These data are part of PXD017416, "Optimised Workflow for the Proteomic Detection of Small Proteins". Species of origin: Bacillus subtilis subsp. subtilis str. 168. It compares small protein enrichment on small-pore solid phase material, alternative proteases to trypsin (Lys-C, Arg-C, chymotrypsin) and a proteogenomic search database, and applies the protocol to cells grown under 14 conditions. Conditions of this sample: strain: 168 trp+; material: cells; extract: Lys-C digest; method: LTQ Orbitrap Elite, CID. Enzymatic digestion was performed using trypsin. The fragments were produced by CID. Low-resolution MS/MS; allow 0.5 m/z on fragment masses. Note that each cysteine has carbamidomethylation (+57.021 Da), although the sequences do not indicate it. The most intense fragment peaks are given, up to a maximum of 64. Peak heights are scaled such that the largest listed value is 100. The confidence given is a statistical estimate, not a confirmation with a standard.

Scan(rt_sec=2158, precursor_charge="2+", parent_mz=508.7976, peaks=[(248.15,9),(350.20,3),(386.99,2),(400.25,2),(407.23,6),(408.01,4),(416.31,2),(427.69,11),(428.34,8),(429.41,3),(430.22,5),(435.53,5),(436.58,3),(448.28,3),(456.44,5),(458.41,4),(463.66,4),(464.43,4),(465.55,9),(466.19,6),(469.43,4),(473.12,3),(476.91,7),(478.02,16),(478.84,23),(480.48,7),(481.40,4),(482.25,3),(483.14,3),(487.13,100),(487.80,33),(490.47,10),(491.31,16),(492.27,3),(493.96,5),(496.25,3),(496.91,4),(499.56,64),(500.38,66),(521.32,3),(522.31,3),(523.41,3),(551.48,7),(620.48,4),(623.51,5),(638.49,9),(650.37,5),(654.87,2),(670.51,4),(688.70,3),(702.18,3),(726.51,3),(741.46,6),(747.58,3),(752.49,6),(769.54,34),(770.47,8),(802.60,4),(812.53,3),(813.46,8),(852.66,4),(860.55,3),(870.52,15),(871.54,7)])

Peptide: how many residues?
It has 9 residues.

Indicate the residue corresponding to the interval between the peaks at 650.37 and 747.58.
The separation is 97.21, consistent with proline (P) at residue mass 97.05.

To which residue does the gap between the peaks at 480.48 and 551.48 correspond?
The gap comes to 71.00. The residue that fits is alanine (A), residue mass 71.04.

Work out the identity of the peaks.
p-H2O^2 499.56
b_7 769.54
b_8 870.52
b_6 638.49
y_2 248.15
b_7 M+1 770.47
b_8 M+1 871.54
b_4 480.48
b_5 551.48
b_7-NH3 752.49
y_6 650.37
b_6-H2O 620.48
y_7 747.58
y_4-H2O 448.28
y_8 860.55

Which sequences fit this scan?
RLPIASMTK (confidence 0.99)

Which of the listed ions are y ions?
y2, y6, y7 and y8.

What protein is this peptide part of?
D-alanyl-D-alanine carboxypeptidase DacA (dacA, P08750), residues 62 to 70.

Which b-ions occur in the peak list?
b4, b5, b6, b7 and b8.